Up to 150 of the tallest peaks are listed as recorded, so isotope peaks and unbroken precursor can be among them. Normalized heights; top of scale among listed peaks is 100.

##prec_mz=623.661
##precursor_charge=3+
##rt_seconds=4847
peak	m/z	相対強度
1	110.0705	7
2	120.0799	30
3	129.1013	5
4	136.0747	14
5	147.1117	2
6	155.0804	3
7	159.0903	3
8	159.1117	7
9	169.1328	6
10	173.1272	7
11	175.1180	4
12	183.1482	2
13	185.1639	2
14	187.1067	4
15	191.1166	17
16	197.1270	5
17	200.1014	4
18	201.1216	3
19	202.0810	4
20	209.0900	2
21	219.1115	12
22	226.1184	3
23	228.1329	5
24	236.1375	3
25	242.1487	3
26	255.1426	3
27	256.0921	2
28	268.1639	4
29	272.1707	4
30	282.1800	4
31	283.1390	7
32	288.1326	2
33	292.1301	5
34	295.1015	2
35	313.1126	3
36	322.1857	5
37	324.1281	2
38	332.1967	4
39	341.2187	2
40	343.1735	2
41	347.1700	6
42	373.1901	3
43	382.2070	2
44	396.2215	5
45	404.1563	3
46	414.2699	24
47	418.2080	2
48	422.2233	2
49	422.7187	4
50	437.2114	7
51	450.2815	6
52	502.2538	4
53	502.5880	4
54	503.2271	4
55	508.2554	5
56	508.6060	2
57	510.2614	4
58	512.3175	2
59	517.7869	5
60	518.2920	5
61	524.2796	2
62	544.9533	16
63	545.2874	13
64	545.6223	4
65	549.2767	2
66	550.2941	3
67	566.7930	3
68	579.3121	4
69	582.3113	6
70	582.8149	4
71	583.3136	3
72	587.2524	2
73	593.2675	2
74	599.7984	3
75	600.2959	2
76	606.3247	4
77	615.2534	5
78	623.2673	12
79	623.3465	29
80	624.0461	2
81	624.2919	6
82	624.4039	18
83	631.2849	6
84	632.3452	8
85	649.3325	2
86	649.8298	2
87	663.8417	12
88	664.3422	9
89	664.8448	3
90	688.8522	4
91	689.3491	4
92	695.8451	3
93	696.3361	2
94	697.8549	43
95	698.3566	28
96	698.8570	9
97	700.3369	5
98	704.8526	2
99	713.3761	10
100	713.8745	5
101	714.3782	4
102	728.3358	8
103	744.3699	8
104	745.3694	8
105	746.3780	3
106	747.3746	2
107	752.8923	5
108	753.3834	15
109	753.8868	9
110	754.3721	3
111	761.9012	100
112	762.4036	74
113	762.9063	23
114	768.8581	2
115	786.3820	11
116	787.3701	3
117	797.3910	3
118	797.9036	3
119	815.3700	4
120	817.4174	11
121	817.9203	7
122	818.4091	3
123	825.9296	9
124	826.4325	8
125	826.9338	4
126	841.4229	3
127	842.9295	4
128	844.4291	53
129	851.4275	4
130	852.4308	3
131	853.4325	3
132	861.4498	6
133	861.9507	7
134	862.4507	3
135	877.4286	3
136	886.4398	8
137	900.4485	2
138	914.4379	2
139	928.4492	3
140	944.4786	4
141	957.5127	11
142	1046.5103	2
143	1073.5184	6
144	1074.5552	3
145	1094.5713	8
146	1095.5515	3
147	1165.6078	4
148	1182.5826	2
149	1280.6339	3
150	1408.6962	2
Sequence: FAQPVYEAIRDEFRK - confident, 99%
Modifications: none | Matched intensity: 41% | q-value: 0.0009 | From protein: Aspartyl protease AED3 (AED3, O04496) | Position in protein: 336-350 | Taxon: Arabidopsis thaliana | Measured neutral mass: 1867.961 Da | Residues the ladder does not order: A8-E12, F13-R14
Peak annotations: 761.9012 is y12++, 762.4036 is y12++ isotope, 120.0799 is imm F, 762.9063 is y12++ 2nd isotope, 191.1166 is a2, 753.3834 is y12-NH3++, 136.0747 is imm Y, 663.8417 is y10++, 219.1115 is b2, 817.4174 is y13-NH3++, 713.3761 is y11++, 664.3422 is y10++ isotope, 825.9296 is y13++, 753.8868 is y12-NH3++ isotope, 826.4325 is y13++ isotope, 861.9507 is y14++ isotope, 817.9203 is y13-NH3++ isotope, 582.3113 is y9++, 861.4498 is y14++, 347.1700 is b3, 450.2815 is y3, 752.8923 is y12-H2O++, 396.2215 is internal AQPV, 129.1013 is y1-H2O, 517.7869 is y8++, 713.8745 is y11++ isotope, 518.2920 is y8++ isotope, 714.3782 is y11++ 2nd isotope, 579.3121 is b10-H2O++, 826.9338 is y13++ 2nd isotope, 582.8149 is y9++ isotope, 583.3136 is y9++ 2nd isotope, 664.8448 is y10++ 2nd isotope, 862.4507 is y14++ 2nd isotope, 147.1117 is y1
Likely interfering peptide: VSLYQDAHIPDNFVPR, charge 3, m/z 624.32; its peaks: 175.1180 is y1, 187.1067 is b2, 272.1707 is y2, 632.3452 is y5, 747.3746 is y6, 844.4291 is y7, 914.4379 is b8, 957.5127 is y8, 1094.5713 is y9, 1165.6078 is y10, 1280.6339 is y11, 1408.6962 is y12

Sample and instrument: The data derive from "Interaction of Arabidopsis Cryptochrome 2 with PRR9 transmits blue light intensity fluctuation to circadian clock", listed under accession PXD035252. Species sampled: Arabidopsis thaliana. Experimental condition: genotype: PRR9:PRR9-GFP transgenic; material: seedlings; treatment: blue light 40 µmol m-2 s-1; time: 5 h blue light from ZT0 (ZT5); medium: MS medium with 3% sucrose; extract: GFP-Trap immunoprecipitation of PRR9-GFP, on-bead trypsin digest. enzyme=trypsin. Instrument and fragmentation method: Orbitrap Fusion Lumos, HCD.